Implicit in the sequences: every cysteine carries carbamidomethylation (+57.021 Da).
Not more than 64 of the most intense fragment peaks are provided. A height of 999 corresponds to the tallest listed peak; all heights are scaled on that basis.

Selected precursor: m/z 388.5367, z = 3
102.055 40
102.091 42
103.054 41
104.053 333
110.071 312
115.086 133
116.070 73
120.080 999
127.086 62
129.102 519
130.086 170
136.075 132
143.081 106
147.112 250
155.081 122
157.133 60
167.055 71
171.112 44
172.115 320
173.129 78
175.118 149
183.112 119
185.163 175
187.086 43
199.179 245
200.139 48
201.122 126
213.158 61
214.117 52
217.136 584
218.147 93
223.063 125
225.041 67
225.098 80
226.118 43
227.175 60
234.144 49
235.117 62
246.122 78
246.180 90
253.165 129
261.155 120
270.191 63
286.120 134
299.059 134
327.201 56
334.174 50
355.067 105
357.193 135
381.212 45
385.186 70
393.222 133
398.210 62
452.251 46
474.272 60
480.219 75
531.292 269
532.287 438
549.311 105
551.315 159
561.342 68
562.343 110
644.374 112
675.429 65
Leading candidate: LRFDFSHNK, probability 0.99
Calculated monoisotopic mass: 1162.5883 Da
Error: -0.1 ppm
Intensity explained: 35%
Precursor neutral mass: 1162.588 Da
Order not fixed by the main ion series: L1-R2, F3-D4, F5-S6
Ion assignments: [(120.08, "imm. F"), (129.10, "y1-H2O"), (532.29, "b4"), (110.07, "imm. H"), (147.11, "y1"), (130.09, "y1-NH3"), (253.17, "b2-NH3"), (261.16, "y2"), (270.19, "b2"), (398.21, "y3"), (127.09, "b2-NH3^2")]

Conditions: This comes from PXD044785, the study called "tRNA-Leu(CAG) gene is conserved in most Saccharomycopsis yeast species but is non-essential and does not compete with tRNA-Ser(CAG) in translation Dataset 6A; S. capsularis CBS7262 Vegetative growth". The sample derives from Saccharomycopsis capsularis. The sample: strain: CBS7262; material: cells; time: vegetative growth, 3 days; medium: YPD agar. Digestion enzyme: trypsin. Instrument: Q Exactive. Fragment peaks have been charge-reduced to 1+ wherever their charge could be determined.